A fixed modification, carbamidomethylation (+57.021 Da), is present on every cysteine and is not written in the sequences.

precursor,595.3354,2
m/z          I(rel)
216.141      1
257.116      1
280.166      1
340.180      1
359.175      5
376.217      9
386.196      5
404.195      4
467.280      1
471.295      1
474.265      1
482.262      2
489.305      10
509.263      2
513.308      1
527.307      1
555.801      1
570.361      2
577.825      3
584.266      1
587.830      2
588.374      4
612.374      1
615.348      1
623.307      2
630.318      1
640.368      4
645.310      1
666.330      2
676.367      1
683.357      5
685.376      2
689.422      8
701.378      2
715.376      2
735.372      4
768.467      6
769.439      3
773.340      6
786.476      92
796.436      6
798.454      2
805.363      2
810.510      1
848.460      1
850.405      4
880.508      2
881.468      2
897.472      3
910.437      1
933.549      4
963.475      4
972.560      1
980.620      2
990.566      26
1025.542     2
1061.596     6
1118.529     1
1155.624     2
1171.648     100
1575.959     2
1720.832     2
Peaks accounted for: y3 at 376.217; y4 at 489.305; y5 at 588.374; y6 at 689.422; y7 at 786.476; y8 at 933.549; y8 2+ at 467.280; y9 at 990.566; y10 at 1061.596; b4 at 404.195; y4-H2O at 471.295; y5-H2O at 570.361; y7-H2O at 768.467; y9-H2O at 972.560; b7-H2O at 683.357; b8-H2O at 796.436; b10-H2O at 1025.542; int. PTVITQ at 640.368
Ranking:
1. QAGFPTVITQK, near certain
Chemical formula: C54H88N14O16 | Theoretical neutral mass: 1188.6503 Da | Matched intensity: 51% | Cleavages seen: 8 of 10 | Organism: Phytophthora nicotianae | Observed mass: 1188.656 Da | Order not fixed by the main ion series: T9-K11

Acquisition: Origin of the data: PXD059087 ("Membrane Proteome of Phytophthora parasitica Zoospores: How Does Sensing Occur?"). In terms of species, the sample is from Phytophthora nicotianae. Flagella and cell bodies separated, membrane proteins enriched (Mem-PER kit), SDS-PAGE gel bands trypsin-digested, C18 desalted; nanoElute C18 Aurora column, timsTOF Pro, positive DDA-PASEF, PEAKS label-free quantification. Sample conditions: material: zoospore flagella membrane fraction; time: zoospore stage; medium: V8 liquid medium, then 2% water agar for 7 days, zoospores released in water; extract: membrane-enriched (Mem-PER), SDS-PAGE gel band in-gel tryptic digest. The proteins were cleaved with trypsin. Measured on timsTOF Pro.